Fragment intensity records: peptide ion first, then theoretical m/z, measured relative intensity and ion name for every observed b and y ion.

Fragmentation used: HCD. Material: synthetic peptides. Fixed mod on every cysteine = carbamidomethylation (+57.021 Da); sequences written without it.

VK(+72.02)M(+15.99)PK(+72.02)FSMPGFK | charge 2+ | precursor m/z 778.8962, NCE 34
147.1128 359 y1
294.1812 75 y2
300.1918 949 b2
351.2027 66 y3
447.2272 177 b3
448.2554 797 y4
555.7863 173 y9++
579.2960 84 y5
629.3040 73 y10++
666.3279 153 y6
813.3964 249 y7
1013.5125 112 y8
1110.5652 999 y9
1257.6006 87 y10

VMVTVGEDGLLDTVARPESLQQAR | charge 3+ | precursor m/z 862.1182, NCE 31
175.1190 211 y1
231.1162 565 b2
330.1846 144 b3
431.2323 115 b4
530.3007 92 b5
578.3151 26 y10++
615.3573 3 y5
627.8493 22 y11++
678.3731 195 y12++
702.3893 70 y6
716.3647 43 b7
735.8866 87 y13++
792.4286 116 y14++
831.3917 78 b8
848.9706 34 y15++
877.4613 262 b17++
877.4814 262 y16++
888.4131 3 b9
928.4847 67 y8
934.9949 254 y17++
985.4986 29 b19++
999.5162 105 y18++
1028.0269 999 y19++
1077.5612 445 y20++
1128.0850 480 y21++
1177.6191 83 y22++
1355.7390 9 y12
1429.7244 15 b14

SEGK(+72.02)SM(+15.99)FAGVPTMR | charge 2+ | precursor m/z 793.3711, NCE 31
175.1190 232 y1
217.0819 135 b2
274.1034 23 b3
306.1594 36 y2
407.2071 35 y3
474.2195 97 b4
504.2599 999 y4
561.2515 56 b5
603.3283 52 y5
656.8231 7 y11++
660.3497 385 y6
685.3338 13 y12++
706.3152 12 b13++
708.2869 19 b6
731.3868 345 y7
855.3553 14 b7
878.4553 267 y8
983.4139 10 b9
1025.4907 111 y9
1082.4823 20 b10
1112.5227 283 y10
1312.6388 10 y11
1369.6603 22 y12

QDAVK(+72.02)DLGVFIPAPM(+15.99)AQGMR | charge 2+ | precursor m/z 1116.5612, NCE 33
175.1190 999 y1
244.0928 559 b2
315.1299 314 b3
414.1983 925 b4
1355.7206 131 b12
1818.9241 222 y16

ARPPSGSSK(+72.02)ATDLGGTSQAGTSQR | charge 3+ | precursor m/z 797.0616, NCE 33
175.1190 626 y1
228.1455 401 b2
470.7460 376 b9++
506.2645 536 b10++
548.2787 691 y5
619.3158 442 y6
670.8439 249 b13++
699.3546 261 b14++
834.4064 342 y8
935.4541 225 y9
940.4847 445 b9
1011.5218 540 b10
1049.4971 634 y11
1162.5811 370 y12
1227.5964 999 b12

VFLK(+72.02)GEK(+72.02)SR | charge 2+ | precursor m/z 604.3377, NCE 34
175.1190 142 y1
247.1441 419 b2
262.1510 53 y2
360.2282 36 b3
424.7272 116 y6++
462.2671 103 y3
481.2693 79 y7++
517.2819 36 b8++
554.8035 13 y8++
560.3442 11 b4
591.3097 72 y4
648.3311 999 y5
848.4472 705 y6
961.5313 684 y7
1108.5997 90 y8

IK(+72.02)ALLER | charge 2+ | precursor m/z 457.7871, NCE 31
175.1190 288 y1
304.1616 53 y2
314.2074 194 b2
385.2445 91 b3
401.2451 135 y6++
417.2456 95 y3
498.3286 39 b4
530.3297 182 y4
601.3668 999 y5
611.4127 11 b5
801.4828 499 y6

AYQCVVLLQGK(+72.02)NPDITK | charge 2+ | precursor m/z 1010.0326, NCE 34
147.1128 373 y1
235.1077 272 b2
248.1605 280 y2
361.2445 156 y3
363.1663 231 b3
573.3243 999 y5
687.3672 355 y6
887.4833 157 y7
944.5048 306 y8
1072.5634 145 y9
1185.6473 352 y10
1298.7314 313 y11
1397.7998 289 y12
1496.8683 108 y13